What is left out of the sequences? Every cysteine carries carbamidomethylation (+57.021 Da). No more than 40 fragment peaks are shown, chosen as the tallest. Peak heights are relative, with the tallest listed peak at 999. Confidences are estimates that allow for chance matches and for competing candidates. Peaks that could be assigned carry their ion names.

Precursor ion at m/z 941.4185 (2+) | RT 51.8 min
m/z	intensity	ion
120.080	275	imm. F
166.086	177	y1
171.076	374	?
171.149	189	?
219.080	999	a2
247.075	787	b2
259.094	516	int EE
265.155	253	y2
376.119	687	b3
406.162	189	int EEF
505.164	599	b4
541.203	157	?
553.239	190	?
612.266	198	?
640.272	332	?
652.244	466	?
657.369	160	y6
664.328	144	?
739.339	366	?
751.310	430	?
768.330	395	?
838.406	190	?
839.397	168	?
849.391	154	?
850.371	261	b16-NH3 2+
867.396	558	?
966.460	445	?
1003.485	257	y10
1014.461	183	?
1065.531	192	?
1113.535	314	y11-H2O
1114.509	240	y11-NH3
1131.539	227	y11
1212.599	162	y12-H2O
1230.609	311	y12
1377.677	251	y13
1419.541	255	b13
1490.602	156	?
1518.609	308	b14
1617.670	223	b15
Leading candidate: DMEEFVQSSGDHGVVVF
Probability: 99%
PTMs: none
Molecular formula: C82H120N20O29S
Theoretical neutral mass: 1880.8251 Da
Mass error: -1.4 ppm
Intensity explained: 58%
Cleavages seen: 11 of 16
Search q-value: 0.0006
Specificity: one end was not made by the enzyme

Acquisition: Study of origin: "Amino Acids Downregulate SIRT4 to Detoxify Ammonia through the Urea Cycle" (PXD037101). The origin of the sample is Mus musculus. The sample: material: liver; extract: carbamyl-lysine peptide immunoenrichment. Peptides were generated by digestion with trypsin. The fragmentation method was HCD, and the measurements were made on Orbitrap Fusion Lumos.